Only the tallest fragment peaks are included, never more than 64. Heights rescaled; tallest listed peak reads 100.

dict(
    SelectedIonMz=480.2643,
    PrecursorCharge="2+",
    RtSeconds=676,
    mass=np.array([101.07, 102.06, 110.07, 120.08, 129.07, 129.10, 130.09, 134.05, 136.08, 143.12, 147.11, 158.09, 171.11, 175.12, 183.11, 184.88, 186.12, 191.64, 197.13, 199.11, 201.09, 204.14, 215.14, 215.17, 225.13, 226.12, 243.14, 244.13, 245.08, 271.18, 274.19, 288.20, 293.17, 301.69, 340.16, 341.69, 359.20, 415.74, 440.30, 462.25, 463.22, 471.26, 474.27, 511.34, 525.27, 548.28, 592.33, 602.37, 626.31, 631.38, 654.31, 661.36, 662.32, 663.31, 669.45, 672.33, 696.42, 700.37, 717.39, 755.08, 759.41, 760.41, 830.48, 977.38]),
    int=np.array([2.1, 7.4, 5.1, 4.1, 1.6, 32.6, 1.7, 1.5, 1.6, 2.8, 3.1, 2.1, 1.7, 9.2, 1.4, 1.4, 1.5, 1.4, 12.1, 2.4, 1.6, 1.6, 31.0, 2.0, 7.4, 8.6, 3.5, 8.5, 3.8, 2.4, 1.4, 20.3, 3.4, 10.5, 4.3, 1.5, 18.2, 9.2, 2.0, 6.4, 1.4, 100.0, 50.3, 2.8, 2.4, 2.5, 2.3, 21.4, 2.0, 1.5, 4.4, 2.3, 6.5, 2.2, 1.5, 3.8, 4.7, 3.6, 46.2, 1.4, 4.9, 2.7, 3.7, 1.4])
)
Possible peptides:
1. ELDKGELR, confident
Calculated mass: 958.5084 Da
Explained intensity: 72%
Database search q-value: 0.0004
Neutral mass: 958.514 Da
What each peak is: 471.26 -> precursor-H2O^2; 474.27 -> y4; 717.39 -> y6; 215.14 -> a2; 602.37 -> y5; 288.20 -> y2; 359.20 -> y6^2; 301.69 -> y5^2; 415.74 -> y7^2; 175.12 -> y1; 244.13 -> internal DK; 102.06 -> a1; 225.13 -> b2-H2O; 654.31 -> b6-H2O; 340.16 -> b3-H2O; 672.33 -> b6; 830.48 -> y7; 700.37 -> y6-NH3; 243.14 -> b2; 293.17 -> y5-NH3^2; 525.27 -> b5-H2O; 271.18 -> y2-NH3; 158.09 -> y1-NH3; 186.12 -> internal KG

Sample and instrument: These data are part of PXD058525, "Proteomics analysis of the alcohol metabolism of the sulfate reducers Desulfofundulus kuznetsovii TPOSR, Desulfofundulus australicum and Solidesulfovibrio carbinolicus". Sample details: material: cells; genotype: wild type; treatment: electron donor: methanol; dose: 20 mM; medium: sulfate basal medium with cobalt and vitamin B12; time: mid-exponential phase. The digest was prepared with trypsin. Setup: Orbitrap Exploris 480, HCD.